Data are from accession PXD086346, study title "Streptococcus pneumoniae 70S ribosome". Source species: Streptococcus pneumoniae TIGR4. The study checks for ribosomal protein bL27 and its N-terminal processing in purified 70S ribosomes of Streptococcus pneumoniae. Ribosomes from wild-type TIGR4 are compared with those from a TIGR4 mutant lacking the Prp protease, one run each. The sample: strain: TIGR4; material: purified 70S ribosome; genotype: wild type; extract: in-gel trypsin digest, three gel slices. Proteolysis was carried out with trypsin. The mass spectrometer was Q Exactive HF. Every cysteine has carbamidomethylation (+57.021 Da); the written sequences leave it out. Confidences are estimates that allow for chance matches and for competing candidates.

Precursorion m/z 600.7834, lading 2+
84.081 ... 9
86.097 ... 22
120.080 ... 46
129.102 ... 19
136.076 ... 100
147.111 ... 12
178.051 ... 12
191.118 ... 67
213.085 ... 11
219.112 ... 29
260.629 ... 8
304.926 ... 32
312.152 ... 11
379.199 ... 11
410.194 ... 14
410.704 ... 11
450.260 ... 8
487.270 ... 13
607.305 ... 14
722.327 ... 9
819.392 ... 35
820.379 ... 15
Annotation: y1 +K at 147.111, y3 +TM at 379.199, y5 +VE at 607.305, y6 +D at 722.327, y7 +P at 819.392, y7++ at 410.194, b2 +AF at 219.112, y1-H2O at 129.102, a2 at 191.118, int. PD at 213.085, int. PDV at 312.152, Imm-K-NH3 at 84.081, Imm-F at 120.080, Imm-Y at 136.076
Leading candidate: AFYPDVETMK [99%]
PTMs: none | Formula: C55H81N11O17S | Precursor mass error: -0.8 ppm | Share of listed intensity explained: 76% | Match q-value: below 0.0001 | Protein match: Spermidine/putrescine ABC transporter, spermidine/putrescine-binding protein (potD, A0A0H2UQH7) | Location: 319-328 | Organism: Streptococcus pneumoniae | Observed mass: 1199.552 Da